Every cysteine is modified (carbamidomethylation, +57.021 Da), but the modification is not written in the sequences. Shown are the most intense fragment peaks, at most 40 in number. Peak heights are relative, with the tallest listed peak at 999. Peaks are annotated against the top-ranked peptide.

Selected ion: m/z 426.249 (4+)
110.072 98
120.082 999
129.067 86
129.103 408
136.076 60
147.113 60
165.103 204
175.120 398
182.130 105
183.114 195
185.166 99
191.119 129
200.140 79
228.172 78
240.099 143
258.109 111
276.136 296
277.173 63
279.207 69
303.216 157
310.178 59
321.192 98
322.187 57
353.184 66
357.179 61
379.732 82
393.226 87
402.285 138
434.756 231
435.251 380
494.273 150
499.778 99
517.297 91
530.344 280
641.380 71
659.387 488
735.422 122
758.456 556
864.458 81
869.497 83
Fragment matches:
m/z 120.082: immonium F
m/z 758.456: y6
m/z 659.387: y5
m/z 175.120: y1
m/z 435.251: y7-NH3^2
m/z 276.136: int FQ
m/z 530.344: y4
m/z 434.756: y7-H2O^2
m/z 303.216: y2
m/z 240.099: int EQ-H2O
m/z 402.285: y3
m/z 258.109: int EQ
m/z 321.192: y5-H2O^2
m/z 517.297: y8^2
m/z 869.497: y7-NH3
m/z 379.732: y6^2
m/z 228.172: b2
m/z 641.380: y5-H2O
m/z 357.179: int QVE
Best hit: VKEQLAFQVEQVKR - near certain
Modified residues: none
From protein: Huntingtin-interacting protein 1-related protein (HIP1R, O75146)
Residues the ladder does not order: V1-K2, E3-A6, F7-Q8

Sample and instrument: Organism: Homo sapiens. Digested with trypsin. Peptide fragmentation: HCD.